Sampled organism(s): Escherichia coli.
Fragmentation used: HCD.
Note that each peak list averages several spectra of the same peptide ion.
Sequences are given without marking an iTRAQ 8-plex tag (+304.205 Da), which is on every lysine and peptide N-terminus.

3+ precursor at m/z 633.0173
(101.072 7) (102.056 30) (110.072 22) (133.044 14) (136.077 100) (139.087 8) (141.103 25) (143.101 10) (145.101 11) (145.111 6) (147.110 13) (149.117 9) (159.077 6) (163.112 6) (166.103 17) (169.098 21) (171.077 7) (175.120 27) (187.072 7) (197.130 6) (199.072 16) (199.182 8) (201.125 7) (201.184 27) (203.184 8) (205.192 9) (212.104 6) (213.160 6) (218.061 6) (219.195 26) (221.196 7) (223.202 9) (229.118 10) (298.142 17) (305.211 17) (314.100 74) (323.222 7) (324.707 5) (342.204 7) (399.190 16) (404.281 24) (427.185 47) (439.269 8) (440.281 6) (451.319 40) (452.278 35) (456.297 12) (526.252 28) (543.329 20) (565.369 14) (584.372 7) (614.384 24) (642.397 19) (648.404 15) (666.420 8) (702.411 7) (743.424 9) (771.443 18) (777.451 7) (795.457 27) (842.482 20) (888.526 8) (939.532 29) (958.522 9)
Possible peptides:
* FITEYPAEVSPLAR (0.99)
Modifications: only the fixed ones; Chemical formula: C81[13C]7H137N20[15N]O25; Theoretical neutral mass: 1896.0300 Da; Stretches of unproven order: P11-A13
Fragment assignments:
175.12  y1
456.30  y4
543.33  y5
642.40  y6
771.44  y7
842.48  y8
939.53  y9
452.28  b1
565.37  b2
666.42  b3
795.46  b4
958.52  b5
439.27  y4-NH3
648.40  b3-H2O
777.45  b4-H2O
298.14  PAE internal
102.06  Imm-E
136.08  Imm-Y
305.21  cleaved tag